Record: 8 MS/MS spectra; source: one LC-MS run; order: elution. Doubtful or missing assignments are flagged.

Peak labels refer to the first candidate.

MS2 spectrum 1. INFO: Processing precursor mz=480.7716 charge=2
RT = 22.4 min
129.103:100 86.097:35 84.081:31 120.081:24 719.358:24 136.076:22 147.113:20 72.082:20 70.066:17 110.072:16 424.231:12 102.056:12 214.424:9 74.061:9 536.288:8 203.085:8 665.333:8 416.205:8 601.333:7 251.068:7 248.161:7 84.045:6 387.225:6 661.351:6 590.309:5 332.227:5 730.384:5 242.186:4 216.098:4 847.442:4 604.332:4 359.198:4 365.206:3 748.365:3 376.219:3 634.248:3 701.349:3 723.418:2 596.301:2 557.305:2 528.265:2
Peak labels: no assignments
Plausible peptides: no reliable match

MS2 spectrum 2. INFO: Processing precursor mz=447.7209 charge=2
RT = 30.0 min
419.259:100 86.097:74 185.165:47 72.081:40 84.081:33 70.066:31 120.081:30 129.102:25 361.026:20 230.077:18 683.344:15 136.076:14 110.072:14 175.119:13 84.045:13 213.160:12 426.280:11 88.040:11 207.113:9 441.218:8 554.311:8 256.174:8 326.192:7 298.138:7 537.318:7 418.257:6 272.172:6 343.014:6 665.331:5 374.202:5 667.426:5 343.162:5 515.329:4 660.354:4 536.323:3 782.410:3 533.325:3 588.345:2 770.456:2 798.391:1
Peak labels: no assignments
Plausible peptides: unknown

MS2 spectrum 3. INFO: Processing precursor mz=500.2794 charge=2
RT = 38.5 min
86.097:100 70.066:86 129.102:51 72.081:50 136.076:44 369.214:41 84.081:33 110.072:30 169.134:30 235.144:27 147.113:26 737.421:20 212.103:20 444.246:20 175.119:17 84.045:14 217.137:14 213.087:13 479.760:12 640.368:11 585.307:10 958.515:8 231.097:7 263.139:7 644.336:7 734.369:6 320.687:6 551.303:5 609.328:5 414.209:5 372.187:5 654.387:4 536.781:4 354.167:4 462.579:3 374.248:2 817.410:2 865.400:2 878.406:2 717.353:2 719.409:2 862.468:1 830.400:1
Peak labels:
imm. P	70.066
imm. V	72.081
imm. E-H2O	84.045
imm. K-NH3	84.081
y1-H2O	129.102
imm. Y	136.076
y1	147.113
a2	235.144
b2	263.139
y6++	320.687
y7++	369.214
y4	444.246
y6	640.368
y7-H2O	719.409
y7	737.421
Plausible peptides: {"VYPPVPAEK": "65%"}

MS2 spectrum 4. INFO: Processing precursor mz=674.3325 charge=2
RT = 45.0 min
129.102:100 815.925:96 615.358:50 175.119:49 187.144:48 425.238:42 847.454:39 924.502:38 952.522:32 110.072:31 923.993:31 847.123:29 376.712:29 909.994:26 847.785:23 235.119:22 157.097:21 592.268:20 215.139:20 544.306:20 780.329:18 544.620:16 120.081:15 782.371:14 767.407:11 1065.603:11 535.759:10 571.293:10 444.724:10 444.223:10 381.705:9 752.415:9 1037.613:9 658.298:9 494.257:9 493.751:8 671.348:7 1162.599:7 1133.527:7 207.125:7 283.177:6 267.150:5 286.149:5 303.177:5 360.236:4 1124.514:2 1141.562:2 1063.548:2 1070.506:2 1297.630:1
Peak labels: no assignments
Plausible peptides: no peptide assigned

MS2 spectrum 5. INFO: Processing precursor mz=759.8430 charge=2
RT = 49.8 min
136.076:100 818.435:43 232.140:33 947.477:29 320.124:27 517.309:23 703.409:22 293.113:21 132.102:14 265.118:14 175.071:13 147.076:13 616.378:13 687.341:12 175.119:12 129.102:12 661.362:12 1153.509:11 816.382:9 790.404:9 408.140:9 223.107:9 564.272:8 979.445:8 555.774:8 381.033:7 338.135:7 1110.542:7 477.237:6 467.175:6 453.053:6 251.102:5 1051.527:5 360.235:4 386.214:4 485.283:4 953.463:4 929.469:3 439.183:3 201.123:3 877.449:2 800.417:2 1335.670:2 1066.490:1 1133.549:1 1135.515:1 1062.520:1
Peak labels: no assignments
Plausible peptides: not identified

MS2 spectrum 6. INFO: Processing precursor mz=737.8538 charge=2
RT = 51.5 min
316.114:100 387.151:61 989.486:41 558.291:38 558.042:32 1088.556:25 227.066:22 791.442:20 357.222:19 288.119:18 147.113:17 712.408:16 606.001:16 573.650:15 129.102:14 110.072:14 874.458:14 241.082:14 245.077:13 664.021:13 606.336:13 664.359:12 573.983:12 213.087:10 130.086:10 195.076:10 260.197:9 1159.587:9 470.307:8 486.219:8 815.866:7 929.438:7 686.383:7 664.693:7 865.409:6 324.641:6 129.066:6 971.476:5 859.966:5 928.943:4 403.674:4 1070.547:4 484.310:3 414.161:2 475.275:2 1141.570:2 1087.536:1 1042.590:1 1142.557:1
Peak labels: no assignments
Plausible peptides: none found

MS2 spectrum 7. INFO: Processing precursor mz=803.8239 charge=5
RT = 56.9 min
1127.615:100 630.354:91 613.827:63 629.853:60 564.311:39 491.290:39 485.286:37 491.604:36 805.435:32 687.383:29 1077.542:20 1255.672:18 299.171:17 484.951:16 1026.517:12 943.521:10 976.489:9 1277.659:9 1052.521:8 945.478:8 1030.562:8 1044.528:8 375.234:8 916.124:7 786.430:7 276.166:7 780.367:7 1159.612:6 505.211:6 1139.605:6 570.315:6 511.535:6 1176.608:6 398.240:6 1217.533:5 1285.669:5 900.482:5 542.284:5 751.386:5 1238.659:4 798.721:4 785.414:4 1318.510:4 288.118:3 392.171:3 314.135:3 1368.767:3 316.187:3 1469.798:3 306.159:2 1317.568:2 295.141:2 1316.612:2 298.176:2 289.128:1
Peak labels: no assignments
Plausible peptides: unknown
Part of the spectrum fits: GLQVGQTSTATIQPSQQAQIVTR (3+), giving y2 276.166, b3 299.171, y3 375.234, b4 398.240, y9 1030.562, b11 1044.528, y10 1127.615, y11 1255.672, b13 1285.669, y12 1368.767, y13 1469.798

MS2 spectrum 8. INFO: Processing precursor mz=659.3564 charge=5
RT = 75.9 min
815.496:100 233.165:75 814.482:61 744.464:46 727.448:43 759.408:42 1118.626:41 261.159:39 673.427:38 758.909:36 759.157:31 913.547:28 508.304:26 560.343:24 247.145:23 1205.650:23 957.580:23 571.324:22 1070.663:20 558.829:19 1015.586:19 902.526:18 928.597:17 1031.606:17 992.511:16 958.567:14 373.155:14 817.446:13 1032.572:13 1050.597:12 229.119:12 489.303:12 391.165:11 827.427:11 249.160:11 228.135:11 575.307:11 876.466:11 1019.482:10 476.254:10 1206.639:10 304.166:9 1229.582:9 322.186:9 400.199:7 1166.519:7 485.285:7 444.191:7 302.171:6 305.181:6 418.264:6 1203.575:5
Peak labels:
a2	233.165
b2	261.159
y6	727.448
y7	814.482
y15++	902.526
y8	913.547
b9-H2O	1019.482
y9	1050.597
y21-H2O++	1205.650
Plausible peptides: {"IFIYDGRGDNQPLHIFDKLHVSPLTQIR": "60%"}

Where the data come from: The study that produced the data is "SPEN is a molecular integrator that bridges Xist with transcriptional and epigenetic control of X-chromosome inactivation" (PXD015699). Organism: Mus musculus. The sample: material: nuclear extract; extract: GFP-trap immunoprecipitate. Cleaved with trypsin. Tandem mass spectra were obtained on Q Exactive HF-X by means of HCD fragmentation.